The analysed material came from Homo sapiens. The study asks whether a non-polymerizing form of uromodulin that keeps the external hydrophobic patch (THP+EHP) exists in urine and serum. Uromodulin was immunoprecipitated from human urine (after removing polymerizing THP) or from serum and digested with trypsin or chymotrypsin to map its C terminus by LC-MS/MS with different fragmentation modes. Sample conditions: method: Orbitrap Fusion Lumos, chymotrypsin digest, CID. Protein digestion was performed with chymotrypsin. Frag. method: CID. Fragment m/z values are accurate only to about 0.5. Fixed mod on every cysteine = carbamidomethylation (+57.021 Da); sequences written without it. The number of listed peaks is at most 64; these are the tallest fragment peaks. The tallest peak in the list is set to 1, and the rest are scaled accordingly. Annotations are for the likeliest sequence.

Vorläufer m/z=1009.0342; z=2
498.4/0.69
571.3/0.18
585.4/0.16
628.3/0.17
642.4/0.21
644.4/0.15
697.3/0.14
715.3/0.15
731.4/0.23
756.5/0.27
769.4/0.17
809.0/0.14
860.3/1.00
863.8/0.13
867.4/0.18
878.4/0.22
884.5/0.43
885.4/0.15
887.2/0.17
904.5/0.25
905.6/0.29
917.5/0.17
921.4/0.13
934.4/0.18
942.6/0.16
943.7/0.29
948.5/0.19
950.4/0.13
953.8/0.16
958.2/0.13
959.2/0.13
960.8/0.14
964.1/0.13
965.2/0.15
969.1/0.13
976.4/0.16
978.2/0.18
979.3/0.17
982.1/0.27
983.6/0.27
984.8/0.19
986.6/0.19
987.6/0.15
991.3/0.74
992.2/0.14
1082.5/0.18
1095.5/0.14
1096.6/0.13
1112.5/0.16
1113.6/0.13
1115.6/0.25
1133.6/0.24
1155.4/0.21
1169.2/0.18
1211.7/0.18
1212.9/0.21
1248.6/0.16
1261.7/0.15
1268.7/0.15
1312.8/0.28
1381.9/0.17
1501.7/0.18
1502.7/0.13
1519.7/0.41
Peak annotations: 498.4 y4, 585.4 y5, 642.4 y6, 756.5 y7, 884.5 y8, 885.4 y8 iso1, 921.4 b8, 983.6 y9, 1096.6 y10, 1115.6 b10-H2O, 1133.6 b10, 1211.7 y11, 1261.7 b11, 1312.8 y12, 1501.7 b14-H2O, 1519.7 b14
Call: EFEVSITDLVQNGSPRLL
Assignment confidence: 0.99
Modifications: none
Formula: C89H145N23O30
Calculated monoisotopic mass: 2016.0528 Da
Precursor mass error: +0.5 ppm
Bond coverage: 9 of 17
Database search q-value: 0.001
From protein: Protocadherin-1 (PCDH1, Q08174)
Residues: 135-152
Order not shown by the fragments: E1-I6, P15-L18